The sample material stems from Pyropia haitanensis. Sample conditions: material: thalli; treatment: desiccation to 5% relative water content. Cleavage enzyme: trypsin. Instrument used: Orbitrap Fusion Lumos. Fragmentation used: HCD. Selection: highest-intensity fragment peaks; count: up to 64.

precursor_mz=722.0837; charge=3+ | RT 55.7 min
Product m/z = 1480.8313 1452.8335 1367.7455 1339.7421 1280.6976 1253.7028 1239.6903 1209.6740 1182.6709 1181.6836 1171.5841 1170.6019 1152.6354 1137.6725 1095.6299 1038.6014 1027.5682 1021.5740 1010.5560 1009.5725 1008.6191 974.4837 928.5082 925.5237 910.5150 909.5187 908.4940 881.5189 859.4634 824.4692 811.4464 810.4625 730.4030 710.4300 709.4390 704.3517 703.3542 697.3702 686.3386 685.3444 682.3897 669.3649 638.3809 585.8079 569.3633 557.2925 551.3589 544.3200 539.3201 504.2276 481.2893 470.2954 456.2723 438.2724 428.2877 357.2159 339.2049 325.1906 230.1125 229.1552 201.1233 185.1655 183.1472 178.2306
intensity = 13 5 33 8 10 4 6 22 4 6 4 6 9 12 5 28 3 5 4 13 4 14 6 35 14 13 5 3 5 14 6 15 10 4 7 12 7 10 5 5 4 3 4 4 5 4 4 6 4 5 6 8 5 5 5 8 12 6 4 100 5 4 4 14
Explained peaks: 201.1233: internal SL; 229.1552: y2; 325.1906: b4-18; 339.2049: y3-18; 357.2159: y3; 438.2724: b5-18; 481.2893: internal RPVQ; 551.3589: b6-18; 569.3633: b6; 638.3809: b7-18; 682.3897: y13-17^2; 709.4390: y6; 824.4692: y7; 908.4940: y8-17; 910.5150: b11-18; 925.5237: y8; 928.5082: b11; 1009.5725: b12-18; 1021.5740: y9-17; 1027.5682: b12; 1038.6014: y9; 1137.6725: y10
What it could be: {"VGVSLLSAGGSVVLTDRPVQPL": 0.90}
Elemental formula: C96H166N26O30 | Monoisotopic mass: 2163.2263 Da | Cleavages seen: 9 of 21 | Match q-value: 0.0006 | From protein: Carbonic anhydrase (A0A075WUA8) | Protein positions: 252-273 | Peptide ends: one end was not made by the enzyme | Order not fixed by the main ion series: V1-L6, S7-S11, R17-V19, P21-L22